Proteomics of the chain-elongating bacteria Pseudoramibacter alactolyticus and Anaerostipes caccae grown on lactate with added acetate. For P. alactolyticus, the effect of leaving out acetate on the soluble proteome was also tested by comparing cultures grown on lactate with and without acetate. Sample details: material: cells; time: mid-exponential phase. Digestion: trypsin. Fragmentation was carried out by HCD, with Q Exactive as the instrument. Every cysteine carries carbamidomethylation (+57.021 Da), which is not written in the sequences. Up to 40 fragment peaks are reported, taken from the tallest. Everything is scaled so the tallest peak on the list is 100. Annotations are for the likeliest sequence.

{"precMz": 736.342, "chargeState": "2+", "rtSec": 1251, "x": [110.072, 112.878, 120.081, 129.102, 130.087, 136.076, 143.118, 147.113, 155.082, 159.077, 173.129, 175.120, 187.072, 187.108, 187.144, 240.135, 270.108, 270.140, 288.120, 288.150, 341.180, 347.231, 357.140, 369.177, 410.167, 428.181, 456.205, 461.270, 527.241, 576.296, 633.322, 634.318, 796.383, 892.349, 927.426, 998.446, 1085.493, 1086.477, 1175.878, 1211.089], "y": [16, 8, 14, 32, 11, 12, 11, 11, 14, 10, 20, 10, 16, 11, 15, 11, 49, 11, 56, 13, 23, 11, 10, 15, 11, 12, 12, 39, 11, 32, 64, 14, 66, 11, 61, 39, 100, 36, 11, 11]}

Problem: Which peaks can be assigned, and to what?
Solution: 147.113 (y1 +K); 347.231 (y3 +TV); 461.270 (y5 +GG); 576.296 (y6 +N[+0.9840]); 633.322 (y7 +G); 796.383 (y8 +Y); 927.426 (y9 +M); 1085.493 (y11 +SA); 187.072 (b2 +AD); 288.120 (b3 +T); 129.102 (y1-H2O); 130.087 (y1-NH3); 270.108 (b3-H2O); 369.177 (b4-H2O); 456.205 (b5-H2O); 527.241 (b6-H2O); 159.077 (a2); 187.108 (int. VS); 136.076 (imm Y)

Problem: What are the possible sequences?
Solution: ADTVSAMYGN[+0.9840]GGTVK
Assignment confidence: 99%

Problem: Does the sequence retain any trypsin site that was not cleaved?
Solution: Missed sites: 0.

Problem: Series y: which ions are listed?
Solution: y1, y3, y5, y6, y7, y8, y9 and y11.

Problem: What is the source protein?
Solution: Tail sheath protein subtilisin-like domain-containing protein (ANACAC_00611, B0MAN6, Anaerostipes caccae), residues 56 to 70.